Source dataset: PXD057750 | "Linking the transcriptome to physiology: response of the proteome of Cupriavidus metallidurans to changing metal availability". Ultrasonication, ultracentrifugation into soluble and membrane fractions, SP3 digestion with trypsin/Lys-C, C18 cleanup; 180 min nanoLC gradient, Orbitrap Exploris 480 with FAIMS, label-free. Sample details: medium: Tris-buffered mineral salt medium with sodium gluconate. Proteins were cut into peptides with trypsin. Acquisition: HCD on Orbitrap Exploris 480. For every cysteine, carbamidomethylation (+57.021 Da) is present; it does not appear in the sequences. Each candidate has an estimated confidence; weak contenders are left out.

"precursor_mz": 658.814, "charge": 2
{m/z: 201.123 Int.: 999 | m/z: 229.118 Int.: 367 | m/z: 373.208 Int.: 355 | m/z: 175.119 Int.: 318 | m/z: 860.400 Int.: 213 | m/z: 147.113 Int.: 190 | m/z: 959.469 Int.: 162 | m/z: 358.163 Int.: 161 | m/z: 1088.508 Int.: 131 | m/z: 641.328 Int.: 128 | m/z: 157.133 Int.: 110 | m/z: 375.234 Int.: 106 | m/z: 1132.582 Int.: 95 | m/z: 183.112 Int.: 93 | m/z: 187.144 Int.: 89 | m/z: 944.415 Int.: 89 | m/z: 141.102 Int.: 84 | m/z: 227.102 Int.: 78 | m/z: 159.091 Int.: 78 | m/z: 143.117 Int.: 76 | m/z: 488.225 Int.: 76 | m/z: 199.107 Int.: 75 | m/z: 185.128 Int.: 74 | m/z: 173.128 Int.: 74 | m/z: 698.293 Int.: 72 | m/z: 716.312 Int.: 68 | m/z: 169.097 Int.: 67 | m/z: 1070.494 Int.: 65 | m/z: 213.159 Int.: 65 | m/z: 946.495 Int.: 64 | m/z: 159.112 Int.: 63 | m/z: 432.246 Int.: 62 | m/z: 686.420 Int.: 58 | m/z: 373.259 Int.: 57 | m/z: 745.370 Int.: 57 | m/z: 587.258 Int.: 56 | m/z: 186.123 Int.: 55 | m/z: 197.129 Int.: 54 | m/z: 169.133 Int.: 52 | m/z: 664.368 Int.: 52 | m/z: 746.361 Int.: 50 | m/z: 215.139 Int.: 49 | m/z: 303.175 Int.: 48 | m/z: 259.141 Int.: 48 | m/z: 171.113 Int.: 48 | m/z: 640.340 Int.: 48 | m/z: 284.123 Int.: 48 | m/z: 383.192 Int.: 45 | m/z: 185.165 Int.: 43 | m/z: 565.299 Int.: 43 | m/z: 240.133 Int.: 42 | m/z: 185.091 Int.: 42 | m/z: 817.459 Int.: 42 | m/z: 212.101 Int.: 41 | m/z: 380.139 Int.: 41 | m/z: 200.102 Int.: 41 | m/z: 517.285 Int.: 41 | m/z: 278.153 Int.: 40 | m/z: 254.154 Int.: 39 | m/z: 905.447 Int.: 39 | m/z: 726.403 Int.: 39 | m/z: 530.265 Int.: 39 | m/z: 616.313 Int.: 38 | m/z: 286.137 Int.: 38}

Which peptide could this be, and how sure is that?
DIEVDEKDPEK, firm, 99%

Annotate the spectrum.
ion	m/z
y1+	147.113
internal PE-CO	199.107
a2+	201.123
internal PE	227.102
b2+	229.118
b3+	358.163
y3+	373.208
y6+	745.370
y7+	860.400
b8+	944.415
y8+	959.469
y9-H2O+	1070.494
y9+	1088.508

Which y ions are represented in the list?
y1, y3, y6, y7, y8 and y9.

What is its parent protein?
Fused malic enzyme oxidoreductase phosphotransacetylase (maeB1, Q1LIV8), residues 211 to 221.

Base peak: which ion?
The peak at m/z 201.123 is a2+: the first 2 residues (DI), charge 1+, minus CO.

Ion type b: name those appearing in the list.
b2, b3 and b8.